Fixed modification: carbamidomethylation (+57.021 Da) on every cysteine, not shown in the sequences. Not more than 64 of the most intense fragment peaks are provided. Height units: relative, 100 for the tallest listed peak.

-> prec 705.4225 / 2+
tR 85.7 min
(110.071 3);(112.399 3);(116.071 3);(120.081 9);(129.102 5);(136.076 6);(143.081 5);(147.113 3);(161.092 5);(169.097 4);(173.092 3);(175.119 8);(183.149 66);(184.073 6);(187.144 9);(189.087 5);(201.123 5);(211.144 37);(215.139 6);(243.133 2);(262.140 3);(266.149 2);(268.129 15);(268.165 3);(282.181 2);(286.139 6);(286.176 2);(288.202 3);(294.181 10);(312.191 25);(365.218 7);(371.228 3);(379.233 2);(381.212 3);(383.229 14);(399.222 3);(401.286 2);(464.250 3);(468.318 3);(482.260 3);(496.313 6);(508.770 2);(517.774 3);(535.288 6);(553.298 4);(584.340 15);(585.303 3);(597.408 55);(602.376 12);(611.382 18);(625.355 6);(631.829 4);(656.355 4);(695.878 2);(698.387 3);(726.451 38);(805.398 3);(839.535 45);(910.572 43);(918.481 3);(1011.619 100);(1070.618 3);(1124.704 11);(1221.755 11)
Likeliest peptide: STPITALEPVIIR (0.99)
Modifications: none
Backbone bonds with an ion: 10 of 12
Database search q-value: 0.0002
From protein: Eukaryotic translation initiation factor 3 subunit A (TIF32, A0A0F7SLV8)
Protein positions: 43-55
Observed mass: 1408.830 Da
Residues whose order the peaks leave open: S1-T2, P9-V10
Peaks accounted for: a2 at 161.092, TA internal at 173.092, y1 at 175.119, PI-CO internal at 183.149, IT-CO internal at 187.144, b2 at 189.087, PI internal at 211.144, IT internal at 215.139, LE internal at 243.133, b3-H2O at 268.129, ITA-H2O internal at 268.165, b3 at 286.139, ITA internal at 286.176, y2 at 288.202, TPI-H2O internal at 294.181, TPI internal at 312.191, a4 at 371.228, b4-H2O at 381.212, PITA internal at 383.229, b4 at 399.222, y3 at 401.286, b5-H2O at 482.260, PITAL internal at 496.313, b6-H2O at 553.298, y5 at 597.408, y11-H2O^2 at 602.376, y11^2 at 611.382, PITALE internal at 625.355, y6 at 726.451, y7 at 839.535, y8 at 910.572, y9 at 1011.619, y10 at 1124.704, y11 at 1221.755

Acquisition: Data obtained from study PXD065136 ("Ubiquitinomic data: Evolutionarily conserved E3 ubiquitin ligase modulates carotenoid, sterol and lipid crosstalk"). The sample was taken from Phaffia rhodozyma. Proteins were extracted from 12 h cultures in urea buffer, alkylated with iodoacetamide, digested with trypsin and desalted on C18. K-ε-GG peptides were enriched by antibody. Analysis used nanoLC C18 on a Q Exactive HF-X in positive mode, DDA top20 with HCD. The sample: strain: CBS 6938; genotype: wild type; material: cells; time: 12 h culture; extract: K-ε-GG ubiquitin remnant peptide enrichment. The peptides result from digestion with trypsin. Recorded with HCD fragmentation (instrument: Q Exactive HF-X).